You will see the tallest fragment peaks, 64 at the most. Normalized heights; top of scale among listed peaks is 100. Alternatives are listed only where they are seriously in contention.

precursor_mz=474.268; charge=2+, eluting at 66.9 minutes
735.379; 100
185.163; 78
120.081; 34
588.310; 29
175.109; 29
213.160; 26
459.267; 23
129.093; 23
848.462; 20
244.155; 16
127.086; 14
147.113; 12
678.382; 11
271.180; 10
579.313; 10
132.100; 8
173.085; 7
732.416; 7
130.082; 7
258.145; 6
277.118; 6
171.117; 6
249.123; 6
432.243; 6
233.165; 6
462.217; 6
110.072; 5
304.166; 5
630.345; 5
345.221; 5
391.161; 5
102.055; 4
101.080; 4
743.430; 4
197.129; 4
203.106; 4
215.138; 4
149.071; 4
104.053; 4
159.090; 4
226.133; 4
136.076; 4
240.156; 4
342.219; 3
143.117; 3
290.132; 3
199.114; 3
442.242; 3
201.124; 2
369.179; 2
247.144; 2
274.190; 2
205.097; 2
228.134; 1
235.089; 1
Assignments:
y2 274.190
y3 345.221
y4 459.267
y5 588.310
y6 735.379
y7 848.462
b2 213.160
y4-NH3 442.242
b3-H2O 342.219
a2 185.163
int. FE-CO 249.123
int. FE 277.118
int. FEN 391.161
E immonium 102.055
F immonium 120.081
Top candidate: VLFENAVR
Match probability: 0.99
Modified residues: none; Chemical formula: C43H70N12O12; Monoisotopic mass: 946.5236 Da; Intensity explained: 57%; Bonds covered: 6 of 7; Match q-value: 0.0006; Precursor neutral mass: 946.521 Da

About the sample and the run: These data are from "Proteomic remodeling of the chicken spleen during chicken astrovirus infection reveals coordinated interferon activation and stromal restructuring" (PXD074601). Sample organism: Gallus gallus. Spleen homogenized in SDS buffer, FASP digestion with trypsin/LysC after TCEP reduction and MMTS alkylation; nanoAcquity UPLC RP-18 160 min gradient, Q Exactive, data-dependent top-12 MS/MS, label-free quantification. Experimental condition: strain: specific-pathogen-free White Leghorn; material: spleen; time: 4 days post-infection. Proteins were digested with trypsin. Run on Q Exactive.